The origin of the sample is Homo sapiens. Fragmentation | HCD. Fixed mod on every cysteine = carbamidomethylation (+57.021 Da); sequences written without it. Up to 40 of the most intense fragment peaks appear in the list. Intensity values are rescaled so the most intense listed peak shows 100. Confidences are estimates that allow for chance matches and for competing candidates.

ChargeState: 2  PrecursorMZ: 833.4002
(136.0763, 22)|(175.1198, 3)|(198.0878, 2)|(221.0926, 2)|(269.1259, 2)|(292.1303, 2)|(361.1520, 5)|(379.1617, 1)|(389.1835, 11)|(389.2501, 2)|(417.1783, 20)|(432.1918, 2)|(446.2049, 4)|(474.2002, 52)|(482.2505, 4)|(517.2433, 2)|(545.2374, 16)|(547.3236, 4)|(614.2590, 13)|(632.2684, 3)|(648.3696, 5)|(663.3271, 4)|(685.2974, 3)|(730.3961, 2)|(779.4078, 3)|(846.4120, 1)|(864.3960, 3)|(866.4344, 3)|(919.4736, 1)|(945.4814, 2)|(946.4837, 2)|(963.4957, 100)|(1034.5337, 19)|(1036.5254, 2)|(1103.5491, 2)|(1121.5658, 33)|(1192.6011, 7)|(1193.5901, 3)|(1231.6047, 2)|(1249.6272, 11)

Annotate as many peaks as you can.
- y1 +R, 175.1198
- y3 +TL, 389.2501
- y5 +SA, 547.3236
- y6 +T, 648.3696
- y7 +M, 779.4078
- y8 +S, 866.4344
- y9 +P, 963.4957
- y9 2+, 482.2505
- y10 +A, 1034.5337
- y11 +S, 1121.5658
- y12 +A, 1192.6011
- y13 +G, 1249.6272
- b4, 417.1783
- b5 +G, 474.2002
- b6 +A, 545.2374
- b7 +S, 632.2684
- y9-H2O, 945.4814
- y11-H2O, 1103.5491
- y13-H2O, 1231.6047
- b7-H2O, 614.2590
- b8-H2O, 685.2974
- a4, 389.1835
- a5, 446.2049
- a6, 517.2433
- internal YG, 221.0926
- internal AYG, 292.1303
- internal YGAS, 379.1617
- imm(Y), 136.0763
- y9-H2O 13C, 946.4837

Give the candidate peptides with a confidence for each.
(pyro)-QAAYGASAPSMTSATLR
ID confidence: secure